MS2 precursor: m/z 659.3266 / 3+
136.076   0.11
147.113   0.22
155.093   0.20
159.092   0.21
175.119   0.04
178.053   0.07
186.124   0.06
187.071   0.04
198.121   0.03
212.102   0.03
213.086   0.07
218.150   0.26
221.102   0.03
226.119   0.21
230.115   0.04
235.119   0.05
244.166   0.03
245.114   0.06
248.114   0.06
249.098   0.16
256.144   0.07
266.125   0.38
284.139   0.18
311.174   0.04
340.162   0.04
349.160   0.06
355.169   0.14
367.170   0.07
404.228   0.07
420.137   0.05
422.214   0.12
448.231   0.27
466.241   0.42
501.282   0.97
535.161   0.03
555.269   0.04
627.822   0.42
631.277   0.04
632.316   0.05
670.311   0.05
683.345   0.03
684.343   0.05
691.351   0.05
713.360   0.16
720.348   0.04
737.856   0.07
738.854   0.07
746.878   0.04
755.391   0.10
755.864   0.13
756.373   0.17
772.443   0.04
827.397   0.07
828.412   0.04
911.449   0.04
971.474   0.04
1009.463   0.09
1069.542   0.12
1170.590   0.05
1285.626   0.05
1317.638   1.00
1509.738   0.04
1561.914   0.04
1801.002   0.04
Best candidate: HQTVPQN[+0.9840]TGGKNPDPWAK, 0.98
Elemental formula: C86H130N26O28 | Error: +1.6 ppm | Explained intensity: 57% | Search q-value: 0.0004 | Taxon: Homo sapiens | Neutral mass: 1974.958 Da | Order taken from the database: H1-Q2, P5-Q6, G9-K11, P13-D14
Interpreted peaks: y1 147.113, Imm-W 159.092, internal GK 186.124, internal PQ-CO 198.121, internal NP 212.102, internal PD 213.086, y2 218.150, internal PQ 226.119, internal QT 230.115, b2-H2O 248.114, b2-NH3 249.098, internal PW-CO 256.144, b2 266.125, internal PW 284.139, b3-H2O 349.160, b3 367.170, y3 404.228, b4-H2O 448.231, b4 466.241, y4 501.282, b12++ 632.316, b6 691.351, y6 713.360, y14++ 755.864, y7 827.397, y17-NH3++ 911.449, y10 1069.542, y11 1170.590, y12 1285.626

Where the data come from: Organism(s): Homo sapiens. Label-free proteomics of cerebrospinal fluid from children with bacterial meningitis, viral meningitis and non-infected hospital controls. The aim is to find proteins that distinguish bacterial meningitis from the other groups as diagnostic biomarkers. Conditions of this sample: material: cerebrospinal fluid. enzyme=trypsin. The peptides were measured on Q Exactive. Processing: isotope clusters collapsed and converted to charge 1; other peaks left as measured.